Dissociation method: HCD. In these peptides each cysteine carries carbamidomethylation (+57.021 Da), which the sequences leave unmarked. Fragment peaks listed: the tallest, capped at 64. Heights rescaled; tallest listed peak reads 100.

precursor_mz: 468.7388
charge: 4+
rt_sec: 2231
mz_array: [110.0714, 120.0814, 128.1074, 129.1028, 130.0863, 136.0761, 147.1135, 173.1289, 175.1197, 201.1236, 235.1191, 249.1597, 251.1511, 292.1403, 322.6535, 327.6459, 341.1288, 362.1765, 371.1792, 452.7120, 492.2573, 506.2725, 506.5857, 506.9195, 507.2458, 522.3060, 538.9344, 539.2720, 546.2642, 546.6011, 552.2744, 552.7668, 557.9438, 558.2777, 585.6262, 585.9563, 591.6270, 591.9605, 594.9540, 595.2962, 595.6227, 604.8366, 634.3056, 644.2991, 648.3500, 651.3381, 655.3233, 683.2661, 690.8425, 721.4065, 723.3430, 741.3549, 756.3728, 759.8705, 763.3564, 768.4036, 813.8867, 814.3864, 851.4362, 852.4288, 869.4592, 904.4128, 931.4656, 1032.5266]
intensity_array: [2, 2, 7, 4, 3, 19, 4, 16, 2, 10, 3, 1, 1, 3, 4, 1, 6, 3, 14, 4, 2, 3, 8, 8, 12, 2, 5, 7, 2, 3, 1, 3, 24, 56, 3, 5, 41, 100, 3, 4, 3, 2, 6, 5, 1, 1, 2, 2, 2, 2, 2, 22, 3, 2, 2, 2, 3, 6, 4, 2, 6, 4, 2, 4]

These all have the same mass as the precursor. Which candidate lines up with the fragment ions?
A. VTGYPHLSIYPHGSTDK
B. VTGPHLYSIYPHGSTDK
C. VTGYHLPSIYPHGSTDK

The answer is B, VTGPHLYSIYPHGSTDK.

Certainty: 0.99
Identified fragments:
| m/z | ion |
|---|---|
| 591.6270 | y16+++ |
| 557.9438 | y15+++ |
| 741.3549 | y7 |
| 136.0761 | imm Y |
| 173.1289 | a2 |
| 371.1792 | y7++ |
| 507.2458 | y5 |
| 201.1236 | b2 |
| 506.9195 | y13+++ iso1 |
| 506.5857 | y13+++ |
| 539.2720 | y14+++ iso1 |
| 634.3056 | y11++ |
| 644.2991 | y6 |
| 538.9344 | y14+++ |
| 147.1135 | y1 |
| 452.7120 | y8++ |
| 904.4128 | y8 |
| 322.6535 | y6++ |
| 129.1028 | y1-H2O |
| 552.7668 | y10++ |
| 362.1765 | y7-H2O++ |
| 130.0863 | y1-NH3 |
| 292.1403 | internal GPH |
| 235.1191 | internal PH |
| 768.4036 | b7 |
| 690.8425 | y12++ |
| 492.2573 | b5 |
| 110.0714 | imm H |
| 723.3430 | y7-H2O |
| 251.1511 | internal HL |